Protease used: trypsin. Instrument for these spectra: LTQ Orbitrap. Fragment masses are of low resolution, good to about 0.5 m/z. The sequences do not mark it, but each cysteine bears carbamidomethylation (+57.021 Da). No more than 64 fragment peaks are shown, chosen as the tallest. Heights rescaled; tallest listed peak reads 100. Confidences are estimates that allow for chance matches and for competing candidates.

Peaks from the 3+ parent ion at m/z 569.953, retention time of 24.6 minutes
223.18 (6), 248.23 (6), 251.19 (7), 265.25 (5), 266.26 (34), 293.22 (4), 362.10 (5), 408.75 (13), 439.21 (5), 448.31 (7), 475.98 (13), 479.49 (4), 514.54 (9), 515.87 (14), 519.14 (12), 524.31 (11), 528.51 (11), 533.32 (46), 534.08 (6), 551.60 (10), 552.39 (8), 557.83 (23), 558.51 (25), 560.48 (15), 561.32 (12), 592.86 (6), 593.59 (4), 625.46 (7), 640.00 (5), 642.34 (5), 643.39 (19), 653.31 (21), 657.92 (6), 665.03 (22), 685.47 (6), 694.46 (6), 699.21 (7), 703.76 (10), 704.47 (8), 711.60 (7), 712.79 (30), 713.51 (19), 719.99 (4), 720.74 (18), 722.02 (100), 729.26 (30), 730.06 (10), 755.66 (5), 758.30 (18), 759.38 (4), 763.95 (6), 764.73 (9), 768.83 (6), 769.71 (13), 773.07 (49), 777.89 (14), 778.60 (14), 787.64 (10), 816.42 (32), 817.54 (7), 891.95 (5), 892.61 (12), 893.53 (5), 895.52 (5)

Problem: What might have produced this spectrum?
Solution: YSEK[Label:13C(6)]EDK[Label:13C(6)]YEEEIK[Label:13C(6)]
Chance of being right: 0.99

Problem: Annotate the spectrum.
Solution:
266.26 → y(2)
524.31 → y(4)
653.31 → y(5)
816.42 → y(6)
408.75 → y(6)++
475.98 → y(7)++
533.32 → y(8)++
665.03 → y(10)++
729.26 → y(11)++
773.07 → y(12)++
515.87 → y(12)+++
251.19 → b(2)
643.39 → b(5)
758.30 → b(6)
892.61 → b(7)
528.51 → b(8)++
592.86 → b(9)++
722.02 → b(11)++
778.60 → b(12)++
248.23 → y(2)-H2O
362.10 → b(3)-H2O
712.79 → b(11)-H2O++
223.18 → a(2)
759.38 → b(6) isotope
817.54 → y(6) isotope
893.53 → b(7) isotope

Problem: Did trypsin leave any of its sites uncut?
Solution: Zero missed sites.

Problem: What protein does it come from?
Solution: Tropomyosin alpha-4 chain (Tpm4, Q6IRU2), residues 178 to 190.